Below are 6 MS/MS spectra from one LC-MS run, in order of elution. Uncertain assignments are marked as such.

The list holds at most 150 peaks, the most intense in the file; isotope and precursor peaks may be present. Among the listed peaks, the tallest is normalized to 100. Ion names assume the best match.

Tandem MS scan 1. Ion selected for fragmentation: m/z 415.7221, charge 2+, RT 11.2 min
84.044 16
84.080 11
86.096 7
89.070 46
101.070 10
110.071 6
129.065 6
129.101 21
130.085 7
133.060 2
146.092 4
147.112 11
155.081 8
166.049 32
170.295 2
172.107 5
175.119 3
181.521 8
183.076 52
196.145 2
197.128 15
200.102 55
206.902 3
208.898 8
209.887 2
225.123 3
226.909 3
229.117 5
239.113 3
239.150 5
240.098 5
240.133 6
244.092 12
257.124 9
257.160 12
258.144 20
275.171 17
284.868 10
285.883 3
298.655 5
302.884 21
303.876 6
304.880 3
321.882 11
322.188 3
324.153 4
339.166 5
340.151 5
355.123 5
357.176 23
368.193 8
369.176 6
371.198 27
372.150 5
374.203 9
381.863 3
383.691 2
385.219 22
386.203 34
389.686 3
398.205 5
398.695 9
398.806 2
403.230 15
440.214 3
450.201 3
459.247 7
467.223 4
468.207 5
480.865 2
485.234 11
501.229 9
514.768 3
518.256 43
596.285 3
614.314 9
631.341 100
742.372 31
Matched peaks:
631.341 → y5+
200.102 → b2+
183.076 → b2-NH3+
518.256 → y4+
386.203 → y3-NH3+
742.372 → y6-NH3+
371.198 → y6-H2O++
357.176 → internal-QLD
385.219 → y3-H2O+
129.101 → y1-H2O+
258.144 → y2-NH3+
275.171 → y2+
84.044 → Q-NH3 immonium
403.230 → y3+
244.092 → internal-DQ
257.160 → y2-H2O+
485.234 → internal-QLDQ
147.112 → y1+
84.080 → K-NH3 immonium
101.070 → Q immonium
501.229 → y4-NH3+
614.314 → y5-NH3+
257.124 → internal-QQ
86.096 → L/I immonium
130.085 → y1-NH3+
372.150 → internal-DQQ
172.107 → a2+
229.117 → internal-LD
Proposed sequence: AQLDQQK (confidence 95%)
Chemical formula: C34H59N11O13
Matched intensity: 64%
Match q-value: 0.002
Protein: Membrane-associated protein VIPP1, chloroplastic (VIPP1, Q03943)
Position in protein: 166-172
Observed mass: 829.430 Da
Order taken from the database: A1-Q2

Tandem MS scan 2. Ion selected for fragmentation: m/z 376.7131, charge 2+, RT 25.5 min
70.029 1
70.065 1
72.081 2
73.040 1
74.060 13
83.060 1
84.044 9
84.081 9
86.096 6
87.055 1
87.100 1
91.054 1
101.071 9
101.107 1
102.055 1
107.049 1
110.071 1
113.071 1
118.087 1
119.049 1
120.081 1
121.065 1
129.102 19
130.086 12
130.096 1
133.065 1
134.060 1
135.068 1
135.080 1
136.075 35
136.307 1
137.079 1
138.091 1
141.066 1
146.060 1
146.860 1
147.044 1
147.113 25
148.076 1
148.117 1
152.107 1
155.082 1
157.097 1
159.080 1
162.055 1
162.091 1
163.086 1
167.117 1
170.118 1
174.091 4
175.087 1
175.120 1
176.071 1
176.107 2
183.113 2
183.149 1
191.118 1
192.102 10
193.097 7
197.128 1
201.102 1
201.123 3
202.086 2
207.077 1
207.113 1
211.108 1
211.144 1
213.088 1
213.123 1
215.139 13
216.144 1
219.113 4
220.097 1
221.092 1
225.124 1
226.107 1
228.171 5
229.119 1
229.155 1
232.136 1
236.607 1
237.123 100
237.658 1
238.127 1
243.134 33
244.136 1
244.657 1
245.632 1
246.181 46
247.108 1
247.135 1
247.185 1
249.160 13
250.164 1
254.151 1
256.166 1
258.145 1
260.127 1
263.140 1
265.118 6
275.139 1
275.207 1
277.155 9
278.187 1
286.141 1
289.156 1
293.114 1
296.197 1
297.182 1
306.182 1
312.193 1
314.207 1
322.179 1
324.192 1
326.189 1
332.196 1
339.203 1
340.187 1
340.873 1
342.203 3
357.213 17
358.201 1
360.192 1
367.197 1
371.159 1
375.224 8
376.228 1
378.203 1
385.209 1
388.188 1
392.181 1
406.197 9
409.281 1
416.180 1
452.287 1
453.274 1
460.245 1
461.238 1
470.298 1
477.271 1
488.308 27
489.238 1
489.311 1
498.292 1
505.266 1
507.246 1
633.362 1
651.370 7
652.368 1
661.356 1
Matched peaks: -
Proposed sequence: unassigned
Observed mass: 751.412 Da

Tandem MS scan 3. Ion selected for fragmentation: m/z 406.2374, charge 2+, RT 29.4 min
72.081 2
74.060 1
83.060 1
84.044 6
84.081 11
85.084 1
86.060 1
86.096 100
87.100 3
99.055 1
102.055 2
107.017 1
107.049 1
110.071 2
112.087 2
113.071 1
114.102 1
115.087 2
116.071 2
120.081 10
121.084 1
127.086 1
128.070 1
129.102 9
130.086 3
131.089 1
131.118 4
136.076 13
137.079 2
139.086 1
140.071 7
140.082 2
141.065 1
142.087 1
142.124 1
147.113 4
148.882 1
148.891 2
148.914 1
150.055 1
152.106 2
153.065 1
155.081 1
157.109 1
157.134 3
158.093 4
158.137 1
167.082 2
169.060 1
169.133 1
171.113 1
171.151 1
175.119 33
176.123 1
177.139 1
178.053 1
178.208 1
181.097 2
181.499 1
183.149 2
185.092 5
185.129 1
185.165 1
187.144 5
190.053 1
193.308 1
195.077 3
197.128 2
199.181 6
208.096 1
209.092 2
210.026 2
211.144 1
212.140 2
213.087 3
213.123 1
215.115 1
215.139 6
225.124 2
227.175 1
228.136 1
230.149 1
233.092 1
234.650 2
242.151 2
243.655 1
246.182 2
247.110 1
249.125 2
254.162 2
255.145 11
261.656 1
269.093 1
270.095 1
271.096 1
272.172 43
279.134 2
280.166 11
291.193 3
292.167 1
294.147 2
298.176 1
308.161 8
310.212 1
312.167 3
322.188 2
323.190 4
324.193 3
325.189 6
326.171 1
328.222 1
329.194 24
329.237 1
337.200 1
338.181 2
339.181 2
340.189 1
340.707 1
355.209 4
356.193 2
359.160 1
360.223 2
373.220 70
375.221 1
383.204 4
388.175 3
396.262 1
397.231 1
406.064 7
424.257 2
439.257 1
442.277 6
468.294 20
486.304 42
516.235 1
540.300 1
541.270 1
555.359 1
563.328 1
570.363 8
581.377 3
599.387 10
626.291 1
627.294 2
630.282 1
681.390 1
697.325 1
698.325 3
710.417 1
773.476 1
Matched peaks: -
Proposed sequence: unassigned
Observed mass: 810.460 Da

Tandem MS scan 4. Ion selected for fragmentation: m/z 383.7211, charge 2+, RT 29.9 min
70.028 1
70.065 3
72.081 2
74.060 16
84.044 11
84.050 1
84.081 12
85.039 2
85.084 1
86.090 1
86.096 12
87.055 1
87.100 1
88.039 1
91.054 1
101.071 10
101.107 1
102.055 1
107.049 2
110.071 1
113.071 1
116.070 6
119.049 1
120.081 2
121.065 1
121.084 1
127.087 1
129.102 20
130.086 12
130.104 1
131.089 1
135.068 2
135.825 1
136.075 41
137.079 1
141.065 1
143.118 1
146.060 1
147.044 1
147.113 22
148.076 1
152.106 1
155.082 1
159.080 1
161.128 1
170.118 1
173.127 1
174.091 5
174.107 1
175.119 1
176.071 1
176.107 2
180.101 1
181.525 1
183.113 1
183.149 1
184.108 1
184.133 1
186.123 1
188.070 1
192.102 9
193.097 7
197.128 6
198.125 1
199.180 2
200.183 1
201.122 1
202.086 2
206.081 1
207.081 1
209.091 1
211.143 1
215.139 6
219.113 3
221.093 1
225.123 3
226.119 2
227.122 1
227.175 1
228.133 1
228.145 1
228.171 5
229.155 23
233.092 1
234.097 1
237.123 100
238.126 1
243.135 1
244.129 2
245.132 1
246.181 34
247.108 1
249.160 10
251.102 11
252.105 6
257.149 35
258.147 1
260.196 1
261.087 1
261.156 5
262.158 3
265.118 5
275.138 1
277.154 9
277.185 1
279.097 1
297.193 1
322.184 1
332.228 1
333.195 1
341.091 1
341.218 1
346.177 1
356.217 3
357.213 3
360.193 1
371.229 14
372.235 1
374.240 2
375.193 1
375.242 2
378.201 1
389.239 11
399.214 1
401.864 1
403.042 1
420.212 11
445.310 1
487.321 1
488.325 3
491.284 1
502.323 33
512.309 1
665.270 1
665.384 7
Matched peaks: -
Proposed sequence: no confident match
Observed mass: 765.428 Da

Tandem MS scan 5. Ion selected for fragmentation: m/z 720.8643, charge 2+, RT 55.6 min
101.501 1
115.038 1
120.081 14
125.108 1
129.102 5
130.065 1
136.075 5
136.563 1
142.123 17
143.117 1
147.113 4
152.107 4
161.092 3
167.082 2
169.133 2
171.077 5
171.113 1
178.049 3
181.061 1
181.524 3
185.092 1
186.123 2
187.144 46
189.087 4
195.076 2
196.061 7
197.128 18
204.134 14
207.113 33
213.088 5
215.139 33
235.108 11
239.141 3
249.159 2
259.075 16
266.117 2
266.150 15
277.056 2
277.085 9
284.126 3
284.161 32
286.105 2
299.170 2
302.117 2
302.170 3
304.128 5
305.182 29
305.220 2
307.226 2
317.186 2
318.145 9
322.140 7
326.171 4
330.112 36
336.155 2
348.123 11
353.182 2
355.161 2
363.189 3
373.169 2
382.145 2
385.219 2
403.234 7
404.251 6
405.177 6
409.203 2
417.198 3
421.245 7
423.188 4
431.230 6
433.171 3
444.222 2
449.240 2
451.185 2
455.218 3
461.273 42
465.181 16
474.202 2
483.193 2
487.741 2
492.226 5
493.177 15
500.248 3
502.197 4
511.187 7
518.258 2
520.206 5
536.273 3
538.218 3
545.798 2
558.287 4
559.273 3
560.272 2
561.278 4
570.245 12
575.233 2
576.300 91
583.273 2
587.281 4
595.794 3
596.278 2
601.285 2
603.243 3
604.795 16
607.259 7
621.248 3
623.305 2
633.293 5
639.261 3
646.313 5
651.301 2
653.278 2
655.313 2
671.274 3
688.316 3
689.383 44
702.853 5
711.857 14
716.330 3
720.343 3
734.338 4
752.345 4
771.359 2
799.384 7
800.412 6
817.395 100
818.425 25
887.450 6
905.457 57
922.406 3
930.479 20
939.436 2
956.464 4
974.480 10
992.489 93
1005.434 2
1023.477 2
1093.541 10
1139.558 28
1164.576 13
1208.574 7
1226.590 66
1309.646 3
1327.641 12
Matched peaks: -
Proposed sequence: no confident match
Observed mass: 1439.714 Da
Some peaks fit a peptide that may have been co-isolated: EM(ox)AYIPLDEDTK (2+), giving y1+ 147.113, b2+ 277.085, b3+ 348.123, y3+ 363.189, b4+ 511.187, y5+ 607.259, y6+ 720.343, y7+ 817.395, y8+ 930.479, y9+ 1093.541, y10+ 1164.576

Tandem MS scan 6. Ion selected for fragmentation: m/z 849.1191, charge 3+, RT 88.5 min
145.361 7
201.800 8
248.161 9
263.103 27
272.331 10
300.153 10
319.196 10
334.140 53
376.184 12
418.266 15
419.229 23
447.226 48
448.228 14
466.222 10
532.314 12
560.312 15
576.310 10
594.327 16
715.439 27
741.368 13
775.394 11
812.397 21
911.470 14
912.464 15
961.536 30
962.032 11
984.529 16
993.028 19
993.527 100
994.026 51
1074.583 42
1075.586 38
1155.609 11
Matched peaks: -
Proposed sequence: no reliable match
Observed mass: 2544.335 Da
Some peaks fit a peptide that may have been co-isolated: FDAILPPGTGAIM(ox)AVGSSQPTVVATK (3+), giving y2+ 248.161, b2+ 263.103, y3+ 319.196, b3+ 334.140, y4+ 418.266, b4+ 447.226, b5+ 560.312, y7+ 715.439, y11+ 1074.583

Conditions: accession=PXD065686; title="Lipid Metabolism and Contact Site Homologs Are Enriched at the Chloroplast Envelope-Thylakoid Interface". Species: Lathyrus oleraceus. Digestion: trypsin. Instrument used: Orbitrap Eclipse.